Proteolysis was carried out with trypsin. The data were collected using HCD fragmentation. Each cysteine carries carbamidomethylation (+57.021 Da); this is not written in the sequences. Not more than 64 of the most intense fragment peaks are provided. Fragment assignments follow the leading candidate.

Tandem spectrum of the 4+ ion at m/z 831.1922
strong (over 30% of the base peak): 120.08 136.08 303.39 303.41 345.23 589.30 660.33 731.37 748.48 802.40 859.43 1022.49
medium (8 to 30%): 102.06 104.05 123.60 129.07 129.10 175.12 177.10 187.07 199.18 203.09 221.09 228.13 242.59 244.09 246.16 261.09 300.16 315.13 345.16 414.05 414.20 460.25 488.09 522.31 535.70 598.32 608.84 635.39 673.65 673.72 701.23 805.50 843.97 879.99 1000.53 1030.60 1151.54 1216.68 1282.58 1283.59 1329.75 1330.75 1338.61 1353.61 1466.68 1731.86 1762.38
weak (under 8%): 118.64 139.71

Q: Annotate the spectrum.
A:
175.12 → y1
246.16 → y2
345.23 → y3
460.25 → y4
589.30 → y5
660.33 → y6
731.37 → y7
802.40 → y8
859.43 → y9
1022.49 → y10
1151.54 → y11
1282.58 → y12
1353.61 → y13
522.31 → b5
635.39 → b6
748.48 → b7
805.50 → b8
1030.60 → b11
1216.68 → b13
608.84 → b13++
1329.75 → b14
199.18 → a2
129.07 → internal GA
187.07 → internal GE
203.09 → internal AM
221.09 → internal YG
228.13 → internal IN
244.09 → internal NE
261.09 → internal ME
300.16 → internal GEL
315.13 → internal NEA
414.20 → internal NEAV
102.06 → imm E
104.05 → imm M
136.08 → imm Y
1283.59 → y12 iso1
1330.75 → b14 iso1

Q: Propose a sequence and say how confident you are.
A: ILGTHIIGPGAGELINEAVLAMEYGAAAEDVAR 99%

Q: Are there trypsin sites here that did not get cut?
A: Zero missed sites.

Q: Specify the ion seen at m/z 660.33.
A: The annotation at m/z 660.33 is y6, which stands for the last 6 residues (AEDVAR), charge 1+.

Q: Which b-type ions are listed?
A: b5, b6, b7, b8, b11, b13 and b14.